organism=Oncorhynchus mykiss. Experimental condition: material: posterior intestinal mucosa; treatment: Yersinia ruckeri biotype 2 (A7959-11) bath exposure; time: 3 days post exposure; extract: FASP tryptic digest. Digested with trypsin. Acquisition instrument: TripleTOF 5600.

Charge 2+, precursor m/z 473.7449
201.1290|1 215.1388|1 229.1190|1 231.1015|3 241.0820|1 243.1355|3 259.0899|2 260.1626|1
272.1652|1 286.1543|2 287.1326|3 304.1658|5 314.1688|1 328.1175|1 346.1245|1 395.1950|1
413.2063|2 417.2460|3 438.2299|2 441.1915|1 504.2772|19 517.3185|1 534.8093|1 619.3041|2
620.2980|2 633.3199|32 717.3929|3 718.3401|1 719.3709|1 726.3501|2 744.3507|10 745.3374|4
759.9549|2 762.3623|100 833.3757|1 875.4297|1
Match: AIEESIER - 99%
Mods: none
Theoretical neutral mass: 945.4767 Da
Matched intensity: 87%
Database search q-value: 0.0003
Labelled peaks:
- internal IE-CO, 215.1388
- internal EE-H2O, 241.0820
- internal IE, 243.1355
- internal EE, 259.0899
- y2-H2O+, 286.1543
- y2-NH3+, 287.1326
- y2+, 304.1658
- b3+, 314.1688
- internal EES, 346.1245
- y3+, 417.2460
- y7++, 438.2299
- y4+, 504.2772
- y5+, 633.3199
- y6-H2O+, 744.3507
- y6-NH3+, 745.3374
- y6+, 762.3623
- y7+, 875.4297